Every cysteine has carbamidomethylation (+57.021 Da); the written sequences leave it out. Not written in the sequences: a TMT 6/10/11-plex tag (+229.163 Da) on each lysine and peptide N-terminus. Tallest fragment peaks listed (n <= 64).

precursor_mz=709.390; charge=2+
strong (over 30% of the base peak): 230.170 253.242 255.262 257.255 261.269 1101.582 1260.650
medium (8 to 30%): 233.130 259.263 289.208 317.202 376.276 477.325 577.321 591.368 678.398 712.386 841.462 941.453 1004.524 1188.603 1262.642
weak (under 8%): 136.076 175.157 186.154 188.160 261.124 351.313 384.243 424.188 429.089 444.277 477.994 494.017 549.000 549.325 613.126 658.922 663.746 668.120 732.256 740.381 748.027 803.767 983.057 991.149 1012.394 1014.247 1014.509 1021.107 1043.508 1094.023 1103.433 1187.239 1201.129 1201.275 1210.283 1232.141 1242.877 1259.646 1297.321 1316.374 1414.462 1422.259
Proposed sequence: SPYYSNTK
Probability correct: 99%
Could also be: none
Monoisotopic mass: 1416.7655 Da; Intensity explained: 31%; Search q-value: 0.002; Specificity: one end was not made by the enzyme
Annotation: 136.08 imm(Y), 230.17 intact tag, 289.21 a1, 317.20 b1, 376.28 y1, 424.19 PYY internal, 477.33 y2, 549.33 a3, 577.32 b3, 591.37 y3, 678.40 y4, 712.39 a4, 740.38 b4, 841.46 y5, 941.45 b6, 1004.52 y6, 1101.58 y7

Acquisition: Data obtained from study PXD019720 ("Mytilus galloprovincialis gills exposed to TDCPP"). Material from Mytilus galloprovincialis was analysed. Conditions of this sample: run type: fraction series; material: gills; mixed conditions: control, solvent control (acetone) and TDCPP 10 µg/L at 7 and 28 days; extract: high pH reversed-phase peptide fraction; fraction: fraction 5. Enzymatic digestion was performed using trypsin. Instrument | LTQ Orbitrap Elite.